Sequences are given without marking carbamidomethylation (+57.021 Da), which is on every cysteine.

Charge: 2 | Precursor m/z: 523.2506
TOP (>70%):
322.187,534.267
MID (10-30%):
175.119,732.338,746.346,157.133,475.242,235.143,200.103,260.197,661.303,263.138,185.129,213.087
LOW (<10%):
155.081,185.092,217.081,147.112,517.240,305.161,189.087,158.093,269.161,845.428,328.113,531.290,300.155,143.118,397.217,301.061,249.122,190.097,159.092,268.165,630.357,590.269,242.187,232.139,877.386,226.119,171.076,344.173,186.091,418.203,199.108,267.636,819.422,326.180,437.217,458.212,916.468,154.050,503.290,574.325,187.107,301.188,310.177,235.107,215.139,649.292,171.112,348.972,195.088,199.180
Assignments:
y1 +R	175.119
y2 +F	322.187
y3 +D	437.217
y4 +P	534.267
y4^2	267.636
y5 +D	649.292
y6 +P	746.346
b2 +IA	185.129
b3 +D	300.155
y1-17	158.093
y2-17	305.161
y4-17	517.240
a2	157.133
int DP-28	185.092
int DP	213.087
int DPD	328.113
Peptide candidates:
1. IADPDPDFR (0.99)
Mods: none; Formula: C46H68N12O16; Explained intensity: 54%; Backbone bonds with an ion: 7 of 8; Species: Madurella mycetomatis; Order taken from the database: I1-A2

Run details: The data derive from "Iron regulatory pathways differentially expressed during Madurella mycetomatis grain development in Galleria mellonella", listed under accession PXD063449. The biological source of the sample is Madurella mycetomatis. Recorded for this sample: strain: MM55; material: mycelia; treatment: iron limitation; time: 7 days; medium: iron-deplete yeast nitrogen base with glucose and glutamine, pH 6.5; extract: SDS lysate, FASP tryptic digest. Proteins were subjected to digestion with trypsin. MS instrument: Q Exactive | fragmentation: HCD.